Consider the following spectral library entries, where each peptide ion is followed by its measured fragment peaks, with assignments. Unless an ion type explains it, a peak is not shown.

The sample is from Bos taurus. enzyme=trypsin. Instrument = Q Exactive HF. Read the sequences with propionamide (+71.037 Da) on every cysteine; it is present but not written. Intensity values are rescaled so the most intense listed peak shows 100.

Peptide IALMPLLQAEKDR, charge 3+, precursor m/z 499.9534
1069.590/33.8 = y9
859.463/25.0 = y7
746.375/25.7 = y6
618.323/11.8 = y5
600.822/20.5 = y10(2+)
535.303/100.0 = y9(2+)
298.212/27.7 = b3
211.143/27.7 = int(PL)
185.129/59.1 = b2
183.149/26.7 = int(PL-CO)
175.119/24.9 = y1
157.133/43.2 = a2
Reliability: 0.99

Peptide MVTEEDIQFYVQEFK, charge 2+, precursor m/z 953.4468
1675.768/31.3 = y13
1445.701/27.3 = y11
1316.647/43.1 = y10
1201.626/47.9 = y9
1088.532/55.4 = y8
1071.509/36.4 = y8-NH3
960.488/77.7 = y7
944.441/22.6 = p-H2O(2+)
813.414/48.1 = y6
650.350/40.6 = y5
551.282/42.9 = y4
475.164/37.5 = int(TEED)
405.210/18.8 = y3-H2O
332.162/32.0 = b3
314.155/21.7 = b3-H2O
294.181/25.3 = y2
231.116/49.8 = b2
203.121/100.0 = a2
147.112/44.9 = y1
136.076/40.8 = imm(Y)
Reliability: 0.99

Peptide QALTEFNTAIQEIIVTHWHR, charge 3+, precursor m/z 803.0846
1502.839/19.2 = y12
1431.776/32.6 = y11
1328.660/21.6 = b12-H2O
1318.715/68.8 = y10
1190.640/51.8 = y9
1104.571/16.4 = y18(2+)
1071.542/17.3 = b10-H2O
1061.589/43.8 = y8
1048.537/41.6 = b18(2+)
1048.042/23.7 = y17(2+)
958.465/34.9 = b9-H2O
948.516/82.2 = y7
932.983/51.0 = y15(2+)
924.477/21.0 = y15-NH3(2+)
859.457/28.0 = y14(2+)
835.428/90.7 = y6
797.415/51.3 = p-NH3(3+)
793.421/16.7 = y13-H2O(2+)
736.362/100.0 = y5
651.343/17.6 = y10-NH3(2+)
635.319/56.1 = y4
498.255/28.7 = y3
474.756/15.5 = y7(2+)
397.208/43.0 = b4-NH3
313.186/37.8 = b3
312.178/26.7 = y2
296.160/26.6 = b3-NH3
258.107/30.8 = int(QE)
242.148/18.5 = int(IQ)
231.096/20.8 = int(TE)
227.175/36.3 = int(II)
216.097/18.5 = int(NT)
215.139/28.6 = int(LT)
213.087/19.6 = int(TE-H2O)
201.123/28.8 = int(VT)
200.103/54.5 = b2
199.181/65.3 = int(II-CO)
197.128/32.7 = int(LT-H2O)
182.092/31.0 = b2-H2O
175.119/77.3 = y1
173.128/23.8 = int(VT-CO)
172.109/43.4 = a2
Reliability: 0.90